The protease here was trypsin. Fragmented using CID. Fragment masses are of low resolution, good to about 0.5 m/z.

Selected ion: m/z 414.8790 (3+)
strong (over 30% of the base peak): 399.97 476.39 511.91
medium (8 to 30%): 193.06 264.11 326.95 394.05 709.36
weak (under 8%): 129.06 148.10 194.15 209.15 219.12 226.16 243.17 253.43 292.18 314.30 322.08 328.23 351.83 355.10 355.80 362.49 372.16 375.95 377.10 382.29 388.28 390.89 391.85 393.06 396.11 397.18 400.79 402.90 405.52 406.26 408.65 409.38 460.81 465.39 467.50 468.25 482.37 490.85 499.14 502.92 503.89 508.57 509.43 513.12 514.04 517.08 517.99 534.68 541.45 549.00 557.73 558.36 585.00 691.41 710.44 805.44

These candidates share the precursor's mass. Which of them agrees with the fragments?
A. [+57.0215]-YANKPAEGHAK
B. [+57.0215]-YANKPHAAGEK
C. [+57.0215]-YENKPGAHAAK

A fits best. Per candidate, the matched b and y ions number 11 for A, 8 for B and 4 for C.

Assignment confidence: 0.85
Peak assignments: y5 541.45; y7 709.36; y9^2 476.39; y10^2 511.91; b2 292.18; b3 406.26; b10^2 549.00; y1-H2O 129.06; y4-H2O 394.05; a1 193.06; a2 264.11; y7 13C 710.44